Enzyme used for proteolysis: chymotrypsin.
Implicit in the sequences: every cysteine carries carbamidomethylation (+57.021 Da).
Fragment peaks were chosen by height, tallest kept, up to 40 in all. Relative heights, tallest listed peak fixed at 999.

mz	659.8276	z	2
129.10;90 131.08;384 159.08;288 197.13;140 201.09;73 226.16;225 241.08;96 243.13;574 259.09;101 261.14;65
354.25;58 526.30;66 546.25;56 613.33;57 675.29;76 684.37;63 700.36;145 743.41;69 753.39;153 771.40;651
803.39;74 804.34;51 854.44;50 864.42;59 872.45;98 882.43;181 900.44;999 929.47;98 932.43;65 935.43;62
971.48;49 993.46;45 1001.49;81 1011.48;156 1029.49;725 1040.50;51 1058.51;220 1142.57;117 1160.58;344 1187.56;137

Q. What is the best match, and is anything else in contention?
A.
#1 SAPKKGDSSAEEL (confidence 99%)

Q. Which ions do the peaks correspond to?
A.
| m/z | ion |
|---|---|
| 131.08 | a2 |
| 159.08 | b2 |
| 201.09 | int AE |
| 226.16 | int PK |
| 241.08 | int EE-H2O |
| 243.13 | y2-H2O |
| 259.09 | int EE |
| 261.14 | y2 |
| 354.25 | int PKK |
| 526.30 | int PKKGD |
| 613.33 | int PKKGDS |
| 684.37 | b7 |
| 743.41 | a8 |
| 753.39 | b8-H2O |
| 771.40 | b8 |
| 929.47 | b10 |
| 935.43 | y9 |
| 1040.50 | b11-H2O |
| 1058.51 | b11 |
| 1142.57 | y11-H2O |
| 1160.58 | y11 |
| 1187.56 | b12 |